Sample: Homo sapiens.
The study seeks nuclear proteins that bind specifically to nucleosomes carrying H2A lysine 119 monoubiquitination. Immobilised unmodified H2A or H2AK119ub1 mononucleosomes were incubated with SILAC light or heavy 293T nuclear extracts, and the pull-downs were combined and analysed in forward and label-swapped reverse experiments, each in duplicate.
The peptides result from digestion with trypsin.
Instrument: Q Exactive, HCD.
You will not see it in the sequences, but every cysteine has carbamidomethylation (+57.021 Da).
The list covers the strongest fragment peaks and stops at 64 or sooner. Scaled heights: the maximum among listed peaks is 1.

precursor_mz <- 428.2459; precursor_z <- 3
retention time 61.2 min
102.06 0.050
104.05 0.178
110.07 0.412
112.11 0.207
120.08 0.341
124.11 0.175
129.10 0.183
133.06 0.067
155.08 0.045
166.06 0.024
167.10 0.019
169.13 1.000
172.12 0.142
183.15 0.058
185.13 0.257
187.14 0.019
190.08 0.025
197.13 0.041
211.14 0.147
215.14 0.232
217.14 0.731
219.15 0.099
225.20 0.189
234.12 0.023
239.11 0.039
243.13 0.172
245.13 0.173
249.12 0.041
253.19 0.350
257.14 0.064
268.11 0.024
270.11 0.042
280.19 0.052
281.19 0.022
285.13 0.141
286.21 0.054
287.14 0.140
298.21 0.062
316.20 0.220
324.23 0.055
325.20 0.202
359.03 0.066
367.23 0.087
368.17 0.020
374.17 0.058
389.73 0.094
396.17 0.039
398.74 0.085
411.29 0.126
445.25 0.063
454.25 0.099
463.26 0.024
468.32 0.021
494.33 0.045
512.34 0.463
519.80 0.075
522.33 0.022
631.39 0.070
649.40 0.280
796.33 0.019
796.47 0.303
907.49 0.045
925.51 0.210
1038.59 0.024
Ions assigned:
185.13	y(1) +R(+10.01)
298.21	y(2) +L
411.29	y(3) +L
512.34	y(4) +T
649.40	y(5) +H
325.20	y(5)++
796.47	y(6) +F
398.74	y(6)++
925.51	y(7) +E
463.26	y(7)++
1038.59	y(8) +L
519.80	y(8)++
245.13	b(2) +LM
281.19	y(2)-NH3
494.33	y(4)-H2O
631.39	y(5)-H2O
316.20	y(5)-H2O++
389.73	y(6)-H2O++
907.49	y(7)-H2O
454.25	y(7)-H2O++
217.14	a(2)
187.14	int(TL-CO)
197.13	int(TL-H2O)
215.14	int(TL)
239.11	int(HT)
243.13	int(LE)
257.14	int(FH-CO)
285.13	int(FH)
374.17	int(MLE)
102.06	imm(E)
104.05	imm(M)
110.07	imm(H)
120.08	imm(F)
Call: LMLEFHTLLR(+10.01)
Probability: 0.99
Modifications: a heavy SILAC label on R10
Molecular formula: C53[13C]6H97N11[15N]4O14S
Calculated mass: 1281.7143 Da
Mass error: +1.2 ppm
Cleavages seen: 8 of 9
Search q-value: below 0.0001
Source protein: TATA box-binding protein-associated factor RNA polymerase I subunit A (TAF1A, Q15573)
Position in protein: 309-318
Observed mass: 1281.716 Da
Residues whose order the peaks leave open: L1-M2